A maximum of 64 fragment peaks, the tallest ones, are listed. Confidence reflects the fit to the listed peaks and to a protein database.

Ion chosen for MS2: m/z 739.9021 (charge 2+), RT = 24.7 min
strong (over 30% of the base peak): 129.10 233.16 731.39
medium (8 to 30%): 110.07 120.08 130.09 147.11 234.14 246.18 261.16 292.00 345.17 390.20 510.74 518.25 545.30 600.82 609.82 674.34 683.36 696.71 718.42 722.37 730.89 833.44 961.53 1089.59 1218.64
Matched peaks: 147.11 is y1 | 234.14 is y2 | 718.42 is y6 | 833.44 is y7 | 961.53 is y8 | 1089.59 is y9 | 545.30 is y9²⁺ | 1218.64 is y10 | 609.82 is y10²⁺ | 683.36 is y11²⁺ | 261.16 is b2 | 390.20 is b3 | 129.10 is y1-H2O | 130.09 is y1-NH3 | 345.17 is y3-NH3 | 600.82 is y10-H2O²⁺ | 233.16 is a2 | 730.89 is precursor-H2O²⁺ | 731.39 is precursor-NH3²⁺ | 120.08 is Imm-F
Peptide candidates:
* IFEQKDRLSQSK [0.99]
PTMs: none
Elemental formula: C64H107N19O21
Monoisotopic mass: 1477.7889 Da
Cleavages seen: 8 of 11
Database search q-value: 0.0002
From protein: Eukaryotic translation initiation factor 3 subunit B (Eif3b, Q8JZQ9)
Protein positions: 719-730

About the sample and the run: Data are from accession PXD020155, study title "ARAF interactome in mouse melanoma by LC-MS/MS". Sample: Mus musculus. Sample details: strain: NRAS-mutated mouse melanoma cells; material: cultured melanoma cells; medium: HAM F-12 with 10% fetal bovine serum; extract: anti-ARAF immunoprecipitation, on-bead tryptic digest. Digestion: trypsin. The instrument in this experiment was Q Exactive HF-X; ions were fragmented by HCD.